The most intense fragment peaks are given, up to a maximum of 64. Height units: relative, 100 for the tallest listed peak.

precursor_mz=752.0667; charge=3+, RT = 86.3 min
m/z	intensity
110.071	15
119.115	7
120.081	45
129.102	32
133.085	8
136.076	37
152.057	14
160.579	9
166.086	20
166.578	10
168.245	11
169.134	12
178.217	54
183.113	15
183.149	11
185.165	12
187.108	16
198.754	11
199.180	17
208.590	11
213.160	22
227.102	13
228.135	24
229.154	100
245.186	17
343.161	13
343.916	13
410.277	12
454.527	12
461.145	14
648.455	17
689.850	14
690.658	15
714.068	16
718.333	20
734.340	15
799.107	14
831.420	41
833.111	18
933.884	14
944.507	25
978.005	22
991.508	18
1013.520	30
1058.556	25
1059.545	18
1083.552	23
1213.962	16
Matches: {"KSSQSEALLNITNNGIHFAPL": "highly likely"}
Mods: none; Chemical formula: C99H160N28O32; Error: +1.3 ppm; Matched intensity: 36%; Source protein: Short/branched chain specific acyl-CoA dehydrogenase, mitochondrial (ACADSB, P45954); Location: 34-54; Protein's organism: Homo sapiens; Measured neutral mass: 2253.178 Da
Peak labels: 110.071 imm H, 120.081 imm F, 229.154 y2, 718.333 b7, 831.420 b8, 944.507 b9, 978.005 b18^2+, 1013.520 b19^2+, 1058.556 b10, 1083.552 y10

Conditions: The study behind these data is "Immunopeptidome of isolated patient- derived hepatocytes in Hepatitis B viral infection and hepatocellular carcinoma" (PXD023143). The sample derives from Homo sapiens. Sample details: extract: HLA-I bound peptides (immunoprecipitation). Sample preparation did not include digestion with a protease. Mass spectrometer: Orbitrap Fusion Lumos. Fragmentation method: HCD.